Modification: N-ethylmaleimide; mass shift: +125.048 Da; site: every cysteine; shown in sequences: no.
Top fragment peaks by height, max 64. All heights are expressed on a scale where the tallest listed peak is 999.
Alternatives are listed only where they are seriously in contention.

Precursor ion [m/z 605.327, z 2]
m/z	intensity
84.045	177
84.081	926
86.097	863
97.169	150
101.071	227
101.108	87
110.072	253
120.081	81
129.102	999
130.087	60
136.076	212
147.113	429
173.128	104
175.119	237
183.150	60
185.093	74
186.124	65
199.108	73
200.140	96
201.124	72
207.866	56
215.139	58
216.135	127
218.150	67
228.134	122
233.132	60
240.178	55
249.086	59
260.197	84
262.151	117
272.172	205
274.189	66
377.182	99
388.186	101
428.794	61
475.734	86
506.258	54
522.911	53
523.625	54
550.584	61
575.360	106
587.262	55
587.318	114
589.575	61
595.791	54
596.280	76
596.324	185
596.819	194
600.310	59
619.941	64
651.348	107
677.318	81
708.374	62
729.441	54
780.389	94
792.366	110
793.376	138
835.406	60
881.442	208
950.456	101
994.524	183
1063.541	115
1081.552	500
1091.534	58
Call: KSLTEYNNLK
How sure: 99%
Mods: none
Molecular formula: C53H88N14O18
Theoretical neutral mass: 1208.6401 Da
Explained intensity: 60%
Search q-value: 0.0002
Order not shown by the fragments: Y6-N8
Ions assigned:
mz,ion
84.045,immonium E-18
84.081,immonium K-17
86.097,immonium L/I
101.108,a1
129.102,y1-18
130.087,y1-17
136.076,immonium Y
147.113,y1
199.108,b2-17
216.135,b2
260.197,y2
475.734,b8^2
596.324,parent-18^2
596.819,parent-17^2
651.348,y5
780.389,y6
881.442,y7
950.456,b8
994.524,y8
1063.541,b9
1081.552,y9

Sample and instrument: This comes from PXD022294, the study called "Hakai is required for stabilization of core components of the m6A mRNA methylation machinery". The origin of the sample is Drosophila melanogaster. The sample: strain: S2R+; material: cells; genotype: control knockdown (lacZ dsRNA). Digestion: trypsin. Precursors were fragmented using HCD; instrument: Q Exactive Plus.